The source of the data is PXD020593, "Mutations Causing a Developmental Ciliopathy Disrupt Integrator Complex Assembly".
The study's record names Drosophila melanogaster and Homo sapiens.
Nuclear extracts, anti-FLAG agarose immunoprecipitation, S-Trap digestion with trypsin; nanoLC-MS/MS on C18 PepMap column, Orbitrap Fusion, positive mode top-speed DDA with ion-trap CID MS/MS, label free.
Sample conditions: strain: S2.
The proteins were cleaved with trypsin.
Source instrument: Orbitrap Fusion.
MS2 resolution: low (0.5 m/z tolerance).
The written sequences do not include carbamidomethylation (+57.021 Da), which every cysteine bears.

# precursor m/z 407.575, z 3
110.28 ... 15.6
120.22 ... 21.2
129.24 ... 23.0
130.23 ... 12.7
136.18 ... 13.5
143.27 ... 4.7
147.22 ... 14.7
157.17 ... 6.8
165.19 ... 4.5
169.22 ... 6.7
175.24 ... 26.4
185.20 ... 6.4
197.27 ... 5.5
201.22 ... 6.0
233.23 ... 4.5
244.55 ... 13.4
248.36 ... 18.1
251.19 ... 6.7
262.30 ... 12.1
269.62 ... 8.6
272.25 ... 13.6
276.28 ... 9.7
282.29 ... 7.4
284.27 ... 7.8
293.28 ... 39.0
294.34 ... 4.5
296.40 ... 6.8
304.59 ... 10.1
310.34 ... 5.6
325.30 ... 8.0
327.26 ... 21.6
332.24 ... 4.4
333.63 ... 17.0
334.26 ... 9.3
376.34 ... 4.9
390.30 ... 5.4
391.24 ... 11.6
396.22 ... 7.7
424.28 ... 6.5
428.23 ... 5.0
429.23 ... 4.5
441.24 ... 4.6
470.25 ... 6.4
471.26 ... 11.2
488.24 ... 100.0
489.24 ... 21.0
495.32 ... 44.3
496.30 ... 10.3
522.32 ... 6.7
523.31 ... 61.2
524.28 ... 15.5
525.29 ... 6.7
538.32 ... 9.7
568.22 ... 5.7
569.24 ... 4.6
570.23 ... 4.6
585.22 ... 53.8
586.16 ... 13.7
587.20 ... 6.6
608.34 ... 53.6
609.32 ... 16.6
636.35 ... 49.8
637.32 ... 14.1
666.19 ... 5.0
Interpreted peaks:
m/z 175.24: y1
m/z 391.24: y3
m/z 488.24: y4
m/z 585.22: y5
m/z 293.28: y5(2+)
m/z 327.26: b3
m/z 424.28: b4
m/z 523.31: b5
m/z 262.30: b5(2+)
m/z 636.35: b6
m/z 470.25: y4-18
m/z 471.26: y4-17
m/z 489.24: y4 M+1
m/z 524.28: b5 M+1
m/z 586.16: y5 M+1
m/z 637.32: b6 M+1
Candidates:
1. GLRPVLPPSER, 99%
Molecular formula: C54H93N17O15 | Calculated monoisotopic mass: 1219.7037 Da | Explained intensity: 48% | From protein: Integrator complex subunit 5 (omd, Q9VFS6) | Precursor neutral mass: 1219.703 Da | Order taken from the database: G1-R3, S9-E10